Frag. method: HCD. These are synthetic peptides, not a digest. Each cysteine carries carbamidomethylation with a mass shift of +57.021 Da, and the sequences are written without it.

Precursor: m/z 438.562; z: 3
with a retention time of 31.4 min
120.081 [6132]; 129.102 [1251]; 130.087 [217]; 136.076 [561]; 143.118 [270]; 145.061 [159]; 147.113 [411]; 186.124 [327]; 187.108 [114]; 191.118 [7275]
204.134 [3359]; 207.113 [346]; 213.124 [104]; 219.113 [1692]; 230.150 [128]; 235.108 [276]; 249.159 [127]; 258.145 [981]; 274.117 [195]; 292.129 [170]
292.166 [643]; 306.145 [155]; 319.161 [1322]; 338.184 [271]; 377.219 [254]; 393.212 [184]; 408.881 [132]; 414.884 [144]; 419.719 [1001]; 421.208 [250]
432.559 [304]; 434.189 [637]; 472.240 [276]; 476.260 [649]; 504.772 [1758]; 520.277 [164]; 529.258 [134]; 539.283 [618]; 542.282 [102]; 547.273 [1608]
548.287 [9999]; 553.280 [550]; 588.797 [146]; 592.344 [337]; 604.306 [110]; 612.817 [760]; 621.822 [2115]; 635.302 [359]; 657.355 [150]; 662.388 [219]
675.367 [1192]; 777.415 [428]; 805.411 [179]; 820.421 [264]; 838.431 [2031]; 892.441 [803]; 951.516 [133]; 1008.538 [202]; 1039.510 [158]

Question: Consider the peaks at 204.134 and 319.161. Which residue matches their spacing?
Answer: The difference is 115.027, which corresponds to aspartate (D), residue mass 115.027.

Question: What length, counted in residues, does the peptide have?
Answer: Residues: 12.

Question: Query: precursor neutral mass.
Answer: With 1.00728 as the proton mass, (m/z − 1.00728) × 3 = 1312.664 Da.

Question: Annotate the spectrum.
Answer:
147.113 y1
204.134 y2
319.161 y3
434.189 y4
547.273 y5
675.367 y6
338.184 y6++
838.431 y7
419.719 y7++
951.516 y8
476.260 y8++
1008.538 y9
504.772 y9++
548.287 y10++
621.822 y11++
414.884 y11+++
219.113 b2
306.145 b3
129.102 y1-H2O
130.087 y1-NH3
186.124 y2-H2O
187.108 y2-NH3
529.258 y5-H2O
657.355 y6-H2O
820.421 y7-H2O
539.283 y10-H2O++
612.817 y11-H2O++
191.118 a2
432.559 precursor-H2O+++
145.061 internal SG
207.113 internal FS-CO
235.108 internal FS
258.145 internal SGI
274.117 internal FSG-H2O
292.129 internal FSG
292.166 internal YK
421.208 internal SGIY
472.240 internal KLDD
520.277 internal YKLD
120.081 imm. F
136.076 imm. Y

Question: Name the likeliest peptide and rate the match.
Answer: AFSGIYKLDDGK, 99%